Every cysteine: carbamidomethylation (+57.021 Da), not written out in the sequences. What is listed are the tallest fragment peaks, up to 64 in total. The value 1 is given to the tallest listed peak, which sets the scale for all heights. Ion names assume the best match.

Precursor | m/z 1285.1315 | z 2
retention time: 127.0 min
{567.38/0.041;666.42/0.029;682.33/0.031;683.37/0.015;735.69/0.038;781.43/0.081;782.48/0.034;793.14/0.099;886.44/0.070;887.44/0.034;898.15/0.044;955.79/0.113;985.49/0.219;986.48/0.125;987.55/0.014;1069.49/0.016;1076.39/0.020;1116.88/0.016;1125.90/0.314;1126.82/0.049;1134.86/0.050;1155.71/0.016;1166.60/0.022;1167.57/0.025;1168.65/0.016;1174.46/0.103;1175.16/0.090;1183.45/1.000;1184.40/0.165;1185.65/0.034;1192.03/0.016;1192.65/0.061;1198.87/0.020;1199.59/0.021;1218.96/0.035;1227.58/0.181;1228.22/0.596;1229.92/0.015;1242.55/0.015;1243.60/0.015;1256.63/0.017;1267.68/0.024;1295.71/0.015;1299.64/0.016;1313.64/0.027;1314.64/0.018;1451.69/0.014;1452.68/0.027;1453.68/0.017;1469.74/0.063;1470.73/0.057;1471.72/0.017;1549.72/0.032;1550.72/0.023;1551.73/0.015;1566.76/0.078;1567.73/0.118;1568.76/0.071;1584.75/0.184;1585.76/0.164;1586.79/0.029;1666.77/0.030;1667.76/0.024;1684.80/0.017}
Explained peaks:
| m/z | ion |
|---|---|
| 1183.45 | b(22)^2 |
| 1125.90 | b(21)^2 |
| 985.49 | y(9) |
| 1584.75 | b(14) |
| 1227.58 | y(22)^2 |
| 1585.76 | b(14) M+1 |
| 986.48 | y(9) M+1 |
| 1567.73 | b(14)-NH3 |
| 955.79 | b(17)^2 |
| 793.14 | b(14)^2 |
| 1566.76 | b(14)-H2O |
| 1568.76 | b(14)-NH3 M+1 |
| 886.44 | y(8) |
| 1469.74 | b(13) |
| 1470.73 | b(13) M+1 |
| 887.44 | y(8) M+1 |
| 1666.77 | b(15)-NH3 |
| 1313.64 | b(11) |
| 1452.68 | b(13)-NH3 |
| 1167.57 | b(10)-NH3 |
| 1667.76 | b(15)-NH3 M+1 |
| 1166.60 | b(10)-H2O |
| 1199.59 | y(11) |
| 1314.64 | b(11) M+1 |
| 1453.68 | b(13)-NH3 M+1 |
| 1168.65 | b(10)-NH3 M+1 |
| 1451.69 | b(13)-H2O |
Proposed peptide: DGSQRERLIEEGVDVPEGLAVDW
Match probability: 99%
Alternatives: none close
Modified residues: none; Molecular formula: C110H173N31O40; Error: +1.1 ppm; Bond coverage: 9 of 22; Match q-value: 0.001; From protein: Pro-epidermal growth factor (EGF, P01133); Protein positions: 542-564; Organism: Homo sapiens; Residues the ladder does not order: G2-E11, P16-E17, G18-V21

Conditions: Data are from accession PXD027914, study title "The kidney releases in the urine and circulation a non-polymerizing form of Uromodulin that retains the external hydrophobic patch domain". Species sampled: Homo sapiens. The sample: method: Orbitrap Fusion Lumos, chymotrypsin digest, CID. Proteins were subjected to digestion with chymotrypsin. Fragmentation was done with CID. Expect fragment mass errors of up to 0.5 m/z.